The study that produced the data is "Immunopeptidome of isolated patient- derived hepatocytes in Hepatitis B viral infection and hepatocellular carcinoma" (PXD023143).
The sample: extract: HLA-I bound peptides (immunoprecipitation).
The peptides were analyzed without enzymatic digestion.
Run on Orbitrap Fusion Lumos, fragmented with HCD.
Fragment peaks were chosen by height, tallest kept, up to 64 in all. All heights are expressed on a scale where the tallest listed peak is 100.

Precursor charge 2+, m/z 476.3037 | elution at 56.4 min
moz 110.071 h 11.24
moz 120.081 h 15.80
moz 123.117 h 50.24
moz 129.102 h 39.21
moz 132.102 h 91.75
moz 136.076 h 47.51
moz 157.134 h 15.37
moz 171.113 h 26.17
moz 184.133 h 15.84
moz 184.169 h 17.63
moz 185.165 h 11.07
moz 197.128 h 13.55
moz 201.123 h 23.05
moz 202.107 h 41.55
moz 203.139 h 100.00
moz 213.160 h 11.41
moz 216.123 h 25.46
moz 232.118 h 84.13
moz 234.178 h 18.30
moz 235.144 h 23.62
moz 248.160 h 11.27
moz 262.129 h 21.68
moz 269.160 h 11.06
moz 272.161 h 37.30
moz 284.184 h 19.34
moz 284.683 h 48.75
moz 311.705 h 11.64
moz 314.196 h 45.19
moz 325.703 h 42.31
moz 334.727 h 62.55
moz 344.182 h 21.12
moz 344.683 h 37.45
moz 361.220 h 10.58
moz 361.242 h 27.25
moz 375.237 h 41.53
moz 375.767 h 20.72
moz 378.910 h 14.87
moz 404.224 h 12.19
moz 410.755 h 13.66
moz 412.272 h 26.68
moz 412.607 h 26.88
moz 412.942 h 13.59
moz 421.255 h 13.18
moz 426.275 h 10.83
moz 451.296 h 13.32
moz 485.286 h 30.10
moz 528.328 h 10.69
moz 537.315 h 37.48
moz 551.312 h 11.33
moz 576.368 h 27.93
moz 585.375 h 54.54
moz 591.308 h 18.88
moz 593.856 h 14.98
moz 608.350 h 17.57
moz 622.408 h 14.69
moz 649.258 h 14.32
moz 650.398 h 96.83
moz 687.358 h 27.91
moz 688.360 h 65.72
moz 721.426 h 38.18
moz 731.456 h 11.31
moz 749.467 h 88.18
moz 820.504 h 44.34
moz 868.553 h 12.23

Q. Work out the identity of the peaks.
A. y1 +L 132.102; y2 +A 203.139; b5 537.315; b5++ 269.160; b6 +L 650.398; b6++ 325.703; b7 +V 749.467; b7++ 375.237; b8 +A 820.504; b8++ 410.755; b7-H2O 731.456; internal HAVL 421.255; immonium H 110.071

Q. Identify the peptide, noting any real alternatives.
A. KTHAVLVAL
Match probability: 99%
Alternative assignments: n/a

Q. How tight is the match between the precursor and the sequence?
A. The theoretical value, m/z 476.3029, yields a relative error of +1.6 ppm.

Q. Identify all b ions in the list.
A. b5, b6, b7 and b8.

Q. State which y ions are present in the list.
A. y1 and y2.

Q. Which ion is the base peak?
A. You are looking at y2 at m/z 203.139, which corresponds to the last 2 residues (AL), charge 1+.